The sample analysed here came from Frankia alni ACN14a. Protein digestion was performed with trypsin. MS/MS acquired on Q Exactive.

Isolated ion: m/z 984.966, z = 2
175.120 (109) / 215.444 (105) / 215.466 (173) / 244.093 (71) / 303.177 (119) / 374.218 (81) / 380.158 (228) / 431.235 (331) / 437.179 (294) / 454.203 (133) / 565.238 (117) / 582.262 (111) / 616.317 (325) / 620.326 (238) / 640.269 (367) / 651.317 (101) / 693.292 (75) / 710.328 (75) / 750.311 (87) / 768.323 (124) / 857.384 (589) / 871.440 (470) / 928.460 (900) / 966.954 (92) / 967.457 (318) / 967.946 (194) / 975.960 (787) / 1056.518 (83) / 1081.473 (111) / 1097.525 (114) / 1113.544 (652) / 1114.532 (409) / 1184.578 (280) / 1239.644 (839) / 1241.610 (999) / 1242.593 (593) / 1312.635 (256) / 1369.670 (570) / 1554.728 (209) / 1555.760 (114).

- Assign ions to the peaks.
  1241.610 = y15+, 928.460 = y11+, 975.960 = parent-H2O++, 1113.544 = y13+, 1369.670 = y17+, 871.440 = y10+, 640.269 = b8-NH3+, 431.235 = y5+, 616.317 = y7+, 1184.578 = y14+, 1312.635 = y16+, 1554.728 = y19+, 454.203 = b6-H2O+, 768.323 = b10-NH3+, 303.177 = y3+, 1081.473 = b14-NH3+, 582.262 = b7-H2O+, 175.120 = y1+, 1056.518 = y12+, 374.218 = y4+, 710.328 = b9-H2O+

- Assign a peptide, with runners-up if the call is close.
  {"QGAGTGQGAGAGQGPGTGQGAGAR": 0.99}

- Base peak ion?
  The peak at m/z 1241.610 is y15+: the last 15 residues (GAGQGPGTGQGAGAR), charge 1+.

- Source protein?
  DNA-directed DNA polymerase (FRAAL0612, Q0RT17), residues 512 to 535.